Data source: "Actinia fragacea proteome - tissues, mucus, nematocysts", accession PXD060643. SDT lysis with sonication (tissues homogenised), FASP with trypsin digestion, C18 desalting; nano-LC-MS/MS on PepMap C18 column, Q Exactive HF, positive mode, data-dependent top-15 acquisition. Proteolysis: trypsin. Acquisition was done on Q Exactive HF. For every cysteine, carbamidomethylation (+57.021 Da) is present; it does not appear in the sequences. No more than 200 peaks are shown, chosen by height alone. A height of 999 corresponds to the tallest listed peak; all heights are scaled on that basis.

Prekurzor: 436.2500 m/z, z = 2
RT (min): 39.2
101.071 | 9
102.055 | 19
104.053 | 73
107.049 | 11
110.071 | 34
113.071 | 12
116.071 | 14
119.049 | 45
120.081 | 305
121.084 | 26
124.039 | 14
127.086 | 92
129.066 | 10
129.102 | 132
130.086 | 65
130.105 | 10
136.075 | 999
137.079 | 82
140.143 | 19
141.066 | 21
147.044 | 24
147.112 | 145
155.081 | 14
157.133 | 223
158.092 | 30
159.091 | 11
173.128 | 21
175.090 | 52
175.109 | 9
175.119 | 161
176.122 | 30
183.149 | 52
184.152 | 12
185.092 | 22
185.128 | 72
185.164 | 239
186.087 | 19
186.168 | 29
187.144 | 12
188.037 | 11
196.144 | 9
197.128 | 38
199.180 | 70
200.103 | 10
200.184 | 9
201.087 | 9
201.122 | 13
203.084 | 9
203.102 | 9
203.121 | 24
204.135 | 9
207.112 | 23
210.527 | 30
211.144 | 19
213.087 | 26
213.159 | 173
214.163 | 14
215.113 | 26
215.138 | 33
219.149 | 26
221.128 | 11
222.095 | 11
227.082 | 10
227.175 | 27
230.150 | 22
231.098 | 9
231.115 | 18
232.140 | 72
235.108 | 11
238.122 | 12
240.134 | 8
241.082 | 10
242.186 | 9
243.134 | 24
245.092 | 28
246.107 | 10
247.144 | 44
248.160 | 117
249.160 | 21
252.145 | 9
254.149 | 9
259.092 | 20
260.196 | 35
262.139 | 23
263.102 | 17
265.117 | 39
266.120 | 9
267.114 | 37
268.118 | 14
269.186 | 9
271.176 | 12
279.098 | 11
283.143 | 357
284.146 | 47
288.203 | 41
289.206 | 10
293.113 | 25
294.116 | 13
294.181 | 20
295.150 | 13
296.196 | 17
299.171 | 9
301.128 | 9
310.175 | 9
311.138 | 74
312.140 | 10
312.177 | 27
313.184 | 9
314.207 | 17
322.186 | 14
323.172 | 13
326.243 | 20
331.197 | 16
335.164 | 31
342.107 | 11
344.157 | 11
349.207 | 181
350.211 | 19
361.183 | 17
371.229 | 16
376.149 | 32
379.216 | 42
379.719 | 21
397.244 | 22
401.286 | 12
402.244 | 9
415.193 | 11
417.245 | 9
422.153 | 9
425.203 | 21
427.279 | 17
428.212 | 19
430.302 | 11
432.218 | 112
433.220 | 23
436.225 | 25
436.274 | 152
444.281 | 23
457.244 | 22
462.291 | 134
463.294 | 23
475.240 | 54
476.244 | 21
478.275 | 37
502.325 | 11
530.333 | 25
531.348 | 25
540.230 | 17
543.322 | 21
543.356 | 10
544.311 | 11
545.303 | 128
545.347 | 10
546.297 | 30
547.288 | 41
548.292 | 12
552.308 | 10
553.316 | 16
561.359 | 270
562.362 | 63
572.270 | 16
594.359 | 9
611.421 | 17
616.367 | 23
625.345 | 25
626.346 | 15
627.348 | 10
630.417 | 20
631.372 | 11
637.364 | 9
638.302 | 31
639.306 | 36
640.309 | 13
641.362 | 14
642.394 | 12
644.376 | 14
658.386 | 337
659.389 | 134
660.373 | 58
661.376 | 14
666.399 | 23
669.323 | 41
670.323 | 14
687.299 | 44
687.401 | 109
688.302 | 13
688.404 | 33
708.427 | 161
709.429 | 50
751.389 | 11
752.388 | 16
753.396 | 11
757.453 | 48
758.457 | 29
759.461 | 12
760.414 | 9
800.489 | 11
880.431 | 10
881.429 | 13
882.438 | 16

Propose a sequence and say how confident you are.
YFVLTTK
Estimated confidence: 99%

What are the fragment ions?
136.08 -> Imm-Y, 283.14 -> a2, 120.08 -> Imm-F, 561.36 -> y5, 349.21 -> y3, 708.43 -> y6, 147.11 -> y1, 462.29 -> y4, 129.10 -> y1-H2O, 248.16 -> y2, 137.08 -> Imm-Y isotope, 311.14 -> b2, 130.09 -> y1-NH3, 562.36 -> y5 isotope, 709.43 -> y6 isotope, 284.15 -> a2 isotope, 247.14 -> int(FV), 197.13 -> int(LT-H2O), 215.14 -> int(LT), 121.08 -> Imm-F isotope, 219.15 -> int(FV-CO), 463.29 -> y4 isotope, 444.28 -> y4-H2O, 230.15 -> y2-H2O, 185.09 -> int(TT-H2O), 249.16 -> y2 isotope, 350.21 -> y3 isotope, 296.20 -> int(VLT-H2O), 314.21 -> int(VLT), 331.20 -> y3-H2O, 187.14 -> int(LT-CO), 130.11 -> y1-H2O isotope, 312.14 -> b2 isotope, 175.11 -> int(TT-CO), 203.10 -> int(TT)
Probably co-isolated: IVLLAEGR/2 at m/z 435.77, with 175.12 -> y1, 213.16 -> b2, 232.14 -> y2, 326.24 -> b3, 361.18 -> y3, 432.22 -> y4, 545.30 -> y5, 658.39 -> y6, 757.45 -> y7